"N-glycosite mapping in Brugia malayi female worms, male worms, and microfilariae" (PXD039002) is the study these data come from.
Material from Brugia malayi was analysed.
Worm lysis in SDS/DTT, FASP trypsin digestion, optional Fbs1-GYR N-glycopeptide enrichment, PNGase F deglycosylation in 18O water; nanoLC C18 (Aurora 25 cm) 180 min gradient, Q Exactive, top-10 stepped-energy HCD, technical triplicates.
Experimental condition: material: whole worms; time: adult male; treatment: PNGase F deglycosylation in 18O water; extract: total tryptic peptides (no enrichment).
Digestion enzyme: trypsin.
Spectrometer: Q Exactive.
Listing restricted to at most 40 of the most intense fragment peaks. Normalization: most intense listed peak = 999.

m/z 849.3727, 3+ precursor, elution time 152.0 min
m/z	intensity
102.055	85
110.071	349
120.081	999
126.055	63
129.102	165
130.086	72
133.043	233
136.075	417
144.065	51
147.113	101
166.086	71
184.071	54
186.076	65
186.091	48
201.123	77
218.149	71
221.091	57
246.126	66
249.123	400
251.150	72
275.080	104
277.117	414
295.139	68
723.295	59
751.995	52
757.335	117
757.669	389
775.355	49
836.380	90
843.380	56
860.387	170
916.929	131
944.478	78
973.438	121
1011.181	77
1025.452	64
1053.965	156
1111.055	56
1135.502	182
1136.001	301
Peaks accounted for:
ion	m/z
imm. E	102.06
imm. H	110.07
imm. F	120.08
y1-H2O	129.10
y1-NH3	130.09
imm. C(cam)	133.04
imm. Y	136.08
y1	147.11
y2-NH3	201.12
y2	218.15
internal YG	221.09
a2	249.12
internal LH	251.15
internal GGC[+57.0215]	275.08
b2	277.12
y6	723.30
y20^3	757.34
y7	836.38
y15^2	860.39
y16^2	916.93
y8	973.44
y18^2	1025.45
y19^2	1053.97
y20^2	1135.50
y20^2 13C	1136.00
Proposed peptide: FEYGGC[+57.0215]LGNSNNFLHLTDC[+57.0215]EAK, probable, 90%
Formula: C109H160N30O37S2
Precursor error: -1.5 ppm
Bonds covered: 10 of 21
Protein match: Papilin (Bma-mig-6, A0A4E9FM26)
Location: 1585-1606
Species: Brugia malayi
Precursor neutral mass: 2545.096 Da
Order taken from the database: F1-E2, G5-C6, G8-L14, T17-E20